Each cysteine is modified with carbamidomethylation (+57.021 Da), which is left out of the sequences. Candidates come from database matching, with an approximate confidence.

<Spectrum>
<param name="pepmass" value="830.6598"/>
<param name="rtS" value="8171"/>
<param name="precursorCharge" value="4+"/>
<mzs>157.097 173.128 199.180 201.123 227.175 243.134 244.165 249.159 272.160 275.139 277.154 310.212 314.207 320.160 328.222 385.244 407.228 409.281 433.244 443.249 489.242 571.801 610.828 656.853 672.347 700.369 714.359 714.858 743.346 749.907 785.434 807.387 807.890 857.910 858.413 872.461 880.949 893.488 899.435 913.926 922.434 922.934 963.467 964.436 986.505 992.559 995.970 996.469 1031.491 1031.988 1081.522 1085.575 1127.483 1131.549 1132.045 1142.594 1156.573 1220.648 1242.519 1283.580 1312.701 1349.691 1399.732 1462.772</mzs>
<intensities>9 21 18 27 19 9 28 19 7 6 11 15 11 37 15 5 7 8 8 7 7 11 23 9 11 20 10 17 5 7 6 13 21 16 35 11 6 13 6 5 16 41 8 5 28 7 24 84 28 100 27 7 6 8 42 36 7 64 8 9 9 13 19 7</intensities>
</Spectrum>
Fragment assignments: 157.097 (b2) | 244.165 (y2) | 320.160 (b3) | 407.228 (y3) | 433.244 (b4) | 571.801 (y11++) | 656.853 (y13++) | 672.347 (y6) | 700.369 (y14++) | 749.907 (y15++) | 785.434 (y7) | 872.461 (y8) | 880.949 (y17++) | 986.505 (y9) | 1085.575 (y10) | 1142.594 (y11) | 1283.580 (b11) | 1312.701 (y13) | 1399.732 (y14)
Best match: GVYLYDEEGKEYLDFVSGIGVNSLGHAYPK [0.99]
PTMs: none
Theoretical neutral mass: 3318.6085 Da
Mass error: +0.5 ppm
Cleavages seen: 16 of 29
Protein match: Acetylornithine aminotransferase (argD, O66442)
Position in protein: 20-49

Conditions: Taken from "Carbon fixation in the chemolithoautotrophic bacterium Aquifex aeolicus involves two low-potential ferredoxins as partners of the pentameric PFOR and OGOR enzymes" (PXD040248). Origin (species): Aquifex aeolicus. The protein sample was treated with trypsin for digestion. The instrument was Q Exactive, and the fragmentation method was HCD.